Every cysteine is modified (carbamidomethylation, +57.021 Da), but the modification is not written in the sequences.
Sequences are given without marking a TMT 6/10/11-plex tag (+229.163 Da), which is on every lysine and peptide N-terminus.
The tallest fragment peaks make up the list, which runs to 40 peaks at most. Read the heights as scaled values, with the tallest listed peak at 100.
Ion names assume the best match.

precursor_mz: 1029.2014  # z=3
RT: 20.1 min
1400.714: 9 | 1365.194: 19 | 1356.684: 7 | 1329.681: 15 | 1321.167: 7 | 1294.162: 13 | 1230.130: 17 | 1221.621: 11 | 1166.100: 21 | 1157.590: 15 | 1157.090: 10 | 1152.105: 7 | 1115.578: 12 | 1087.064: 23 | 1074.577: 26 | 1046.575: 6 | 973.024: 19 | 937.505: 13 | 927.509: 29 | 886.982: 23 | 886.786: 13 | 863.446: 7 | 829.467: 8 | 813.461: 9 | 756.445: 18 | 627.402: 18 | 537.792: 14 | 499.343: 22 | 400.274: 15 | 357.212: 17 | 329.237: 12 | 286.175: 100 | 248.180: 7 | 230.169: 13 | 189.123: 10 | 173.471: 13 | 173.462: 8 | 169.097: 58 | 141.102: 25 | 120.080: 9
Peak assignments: y2 +AV = 189.123, y3 +P = 286.175, y4 +A = 357.212, b1 +V = 329.237, b2 +A = 400.274, b3 +V = 499.343, b4 +Q = 627.402, b5 +E = 756.445, b6 +G = 813.461, b7 +N = 927.509, b8 +F = 1074.577, b11++ +PEK = 829.467, b12++ +D = 886.982, b13++ +T = 937.505, b14++ +A = 973.024, b16++ +NN = 1087.064, b17++ +G = 1115.578, b18++ +T = 1166.100, b19++ +Q = 1230.130, b20++ +Q = 1294.162, b21++ +A = 1329.681, b22++ +A = 1365.194, b23++ +A = 1400.714, b18-H2O++ = 1157.090, b18-NH3++ = 1157.590, b19-NH3++ = 1221.621, b21-NH3++ = 1321.167, b22-NH3++ = 1356.684, a8 = 1046.575, int AP-CO = 141.102, int AP = 169.097, imm. F = 120.080, tag ion = 230.169
Sequences that fit:
1. VAVQEGNFPEKDTANNGTQQAAAPAV (99%)
Molecular formula: C127[13C]8H215N35[15N]2O45 | Calculated monoisotopic mass: 3084.5882 Da | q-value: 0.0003 | Species: Chaetomium thermophilum | Measured neutral mass: 3084.582 Da | Stretches of unproven order: P9-K11, A25-V26

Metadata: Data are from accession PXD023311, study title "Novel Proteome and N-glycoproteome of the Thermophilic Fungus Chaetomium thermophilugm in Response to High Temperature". The sample was taken from Thermochaetoides thermophila. The sample: strain: CGMCC 3.17990; material: mycelium; medium: CCM medium; time: 3 days growth; temperature: 30, 50 and 55 °C mixed in one TMT set; fraction: 11. Digest: trypsin. MS/MS on Q Exactive Plus, fragmentation by HCD.